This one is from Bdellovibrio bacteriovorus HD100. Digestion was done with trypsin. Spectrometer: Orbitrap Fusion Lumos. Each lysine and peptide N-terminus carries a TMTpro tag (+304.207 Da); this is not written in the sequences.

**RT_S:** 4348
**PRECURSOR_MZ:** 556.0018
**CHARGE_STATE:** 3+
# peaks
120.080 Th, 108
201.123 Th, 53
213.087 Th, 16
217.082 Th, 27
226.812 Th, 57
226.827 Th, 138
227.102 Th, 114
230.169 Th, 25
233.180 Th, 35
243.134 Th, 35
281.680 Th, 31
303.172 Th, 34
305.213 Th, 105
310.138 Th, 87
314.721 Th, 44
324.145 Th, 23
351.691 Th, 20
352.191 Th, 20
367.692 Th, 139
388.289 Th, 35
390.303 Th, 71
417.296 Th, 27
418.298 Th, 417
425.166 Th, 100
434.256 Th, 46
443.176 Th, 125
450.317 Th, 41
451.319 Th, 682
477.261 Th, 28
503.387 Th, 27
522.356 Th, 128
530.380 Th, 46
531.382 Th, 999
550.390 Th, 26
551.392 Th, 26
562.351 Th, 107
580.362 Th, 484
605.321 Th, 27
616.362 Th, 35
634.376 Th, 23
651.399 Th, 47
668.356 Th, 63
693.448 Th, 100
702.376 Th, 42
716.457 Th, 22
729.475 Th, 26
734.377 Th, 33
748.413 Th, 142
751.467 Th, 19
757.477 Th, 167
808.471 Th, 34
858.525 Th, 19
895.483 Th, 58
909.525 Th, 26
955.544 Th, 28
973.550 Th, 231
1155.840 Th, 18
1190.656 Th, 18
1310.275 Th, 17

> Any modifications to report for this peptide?
Negative.

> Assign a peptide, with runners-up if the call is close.
ILPETDLEK (prob. 99%)

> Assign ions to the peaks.
* 217.082 = int. TD
* 227.102 = int. PE
* 243.134 = int. LE
* 281.680 = y2-H2O++
* 305.213 = cleaved tag
* 390.303 = a1
* 418.298 = b1
* 443.176 = int. PETD
* 451.319 = y1
* 503.387 = a2
* 531.382 = b2
* 562.351 = y2-H2O
* 580.362 = y2
* 693.448 = y3
* 757.477 = b4
* 808.471 = y4
* 858.525 = b5
* 909.525 = y5
* 955.544 = b6-H2O
* 973.550 = b6
Probable co-eluting peptide: ELSNFVTGSTEVEAK, 4+, precursor 555.56. Ions: y2 522.356, b3 634.376, y3 651.399, b4 748.413, b5 895.483